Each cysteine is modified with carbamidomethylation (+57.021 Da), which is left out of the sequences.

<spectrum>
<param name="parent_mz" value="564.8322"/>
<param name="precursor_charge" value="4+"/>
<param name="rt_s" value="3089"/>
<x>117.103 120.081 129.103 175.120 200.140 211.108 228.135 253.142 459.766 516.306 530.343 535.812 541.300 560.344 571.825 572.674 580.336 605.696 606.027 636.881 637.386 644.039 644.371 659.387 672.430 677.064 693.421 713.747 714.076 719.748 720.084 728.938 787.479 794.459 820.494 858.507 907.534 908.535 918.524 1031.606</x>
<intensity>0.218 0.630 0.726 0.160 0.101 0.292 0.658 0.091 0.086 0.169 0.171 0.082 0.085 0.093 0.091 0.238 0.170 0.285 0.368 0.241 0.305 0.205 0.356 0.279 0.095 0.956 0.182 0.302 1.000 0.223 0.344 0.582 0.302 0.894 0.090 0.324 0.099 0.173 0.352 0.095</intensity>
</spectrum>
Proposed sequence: VQVDVKMAILQIMKELNKR
How sure: confident
Close rivals: none in contention
Theoretical neutral mass: 2255.2858 Da | Mass error: +6.2 ppm | Protein's organism: Homo sapiens | Measured neutral mass: 2255.300 Da | Residues whose order the peaks leave open: L16-K18
Annotation: 175.120 [y1] | 530.343 [y4] | 659.387 [y5] | 787.479 [y6] | 918.524 [y7] | 459.766 [y7^2] | 1031.606 [y8] | 516.306 [y8^2] | 580.336 [y9^2] | 636.881 [y10^2] | 693.421 [y11^2] | 728.938 [y12^2] | 794.459 [y13^2] | 858.507 [y14^2] | 572.674 [y14^3] | 605.696 [y15^3] | 644.039 [y16^3] | 677.064 [y17^3] | 719.748 [y18^3] | 228.135 [b2] | 541.300 [b5] | 571.825 [y9-NH3^2] | 211.108 [b2-NH3] | 200.140 [a2] | 606.027 [y15^3 iso1] | 637.386 [y10^2 iso1] | 644.371 [y16^3 iso1] | 720.084 [y18^3 iso1]

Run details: This one is from Homo sapiens. The protease used was trypsin. Peptides were fragmented with HCD.